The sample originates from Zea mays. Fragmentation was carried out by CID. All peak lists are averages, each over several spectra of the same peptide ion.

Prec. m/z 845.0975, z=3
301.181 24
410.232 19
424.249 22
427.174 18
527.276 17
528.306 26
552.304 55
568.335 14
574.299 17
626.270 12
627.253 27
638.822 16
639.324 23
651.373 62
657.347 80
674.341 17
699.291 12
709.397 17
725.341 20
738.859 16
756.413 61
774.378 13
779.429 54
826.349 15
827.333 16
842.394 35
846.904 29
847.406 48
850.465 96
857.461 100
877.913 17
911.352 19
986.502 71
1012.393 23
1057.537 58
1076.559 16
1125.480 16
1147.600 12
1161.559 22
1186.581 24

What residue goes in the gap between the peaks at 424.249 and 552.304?
The separation is 128.055, consistent with glutamine (Q) at residue mass 128.059.

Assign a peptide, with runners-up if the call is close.
AAPALQVQAPEAEAEAETVEQVGPK, 99%

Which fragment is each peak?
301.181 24 y(3)
410.232 19 int PALQ
424.249 22 b(5)
427.174 18 int PEAE
527.276 17 unknown
528.306 26 y(5)
552.304 55 b(6)
568.335 14 unknown
574.299 17 unknown
626.270 12 unknown
627.253 27 int PEAEAE
638.822 16 unknown
639.324 23 unknown
651.373 62 b(7)
657.347 80 y(6)
674.341 17 unknown
699.291 12 unknown
709.397 17 unknown
725.341 20 unknown
738.859 16 unknown
756.413 61 y(7)
774.378 13 unknown
779.429 54 b(8)
826.349 15 unknown
827.333 16 unknown
842.394 35 y(16)^2
846.904 29 unknown
847.406 48 unknown
850.465 96 b(9)
857.461 100 y(8)
877.913 17 y(17)^2
911.352 19 unknown
986.502 71 y(9)
1012.393 23 unknown
1057.537 58 y(10)
1076.559 16 b(11)
1125.480 16 unknown
1147.600 12 b(12)
1161.559 22 unknown
1186.581 24 y(11)

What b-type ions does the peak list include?
b5, b6, b7, b8, b9, b11 and b12.